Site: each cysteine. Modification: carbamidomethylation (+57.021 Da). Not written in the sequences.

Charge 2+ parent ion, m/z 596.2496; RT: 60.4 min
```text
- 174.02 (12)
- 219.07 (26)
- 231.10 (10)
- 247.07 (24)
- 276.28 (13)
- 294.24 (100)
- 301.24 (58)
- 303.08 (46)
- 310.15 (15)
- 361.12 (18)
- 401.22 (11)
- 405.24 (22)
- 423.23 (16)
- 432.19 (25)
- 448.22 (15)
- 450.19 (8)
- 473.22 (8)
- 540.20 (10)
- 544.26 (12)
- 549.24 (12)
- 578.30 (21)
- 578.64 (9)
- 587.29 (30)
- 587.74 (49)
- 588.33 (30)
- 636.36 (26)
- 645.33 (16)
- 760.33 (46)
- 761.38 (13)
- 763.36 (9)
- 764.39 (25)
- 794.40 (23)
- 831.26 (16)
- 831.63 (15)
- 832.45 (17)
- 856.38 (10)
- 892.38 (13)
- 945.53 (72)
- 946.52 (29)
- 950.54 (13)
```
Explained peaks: a2 = 219.07 | b2 = 247.07 | y2 = 310.15 | b3 = 361.12 | b4 = 432.19 | y8^2+ = 473.22 | y4 = 544.26 | precursor-H2O^2+ = 587.74 | y5 = 645.33 | y6 = 760.33 | y6 13C = 761.38 | y7 = 831.26 | y8 = 945.53 | y8 13C = 946.52
Call: DMNADTSFYK - 99%
PTMs: none | Formula: C51H74N12O19S | Share of listed intensity explained: 39% | Bonds covered: 6 of 9 | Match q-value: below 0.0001 | Source protein: V-type proton ATPase subunit a (AB1Y20_021583, A0AB34JLY0) | Position in protein: 39-48 | Species: Prymnesium parvum | Order taken from the database: D1-M2, S7-F8, Y9-K10

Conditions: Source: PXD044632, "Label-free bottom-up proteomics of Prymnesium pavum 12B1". This one is from Prymnesium parvum. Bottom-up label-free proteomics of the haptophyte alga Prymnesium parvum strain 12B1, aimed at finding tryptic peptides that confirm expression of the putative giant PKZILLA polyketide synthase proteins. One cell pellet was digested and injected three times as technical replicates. Conditions of this sample: strain: 12B1; material: lyophilized cell pellet; extract: tryptic peptides (urea/SDS lysate). Protease used: trypsin. For these measurements the instrument was Orbitrap Fusion and fragmentation was done by CID. Expect fragment mass errors of up to 0.5 m/z.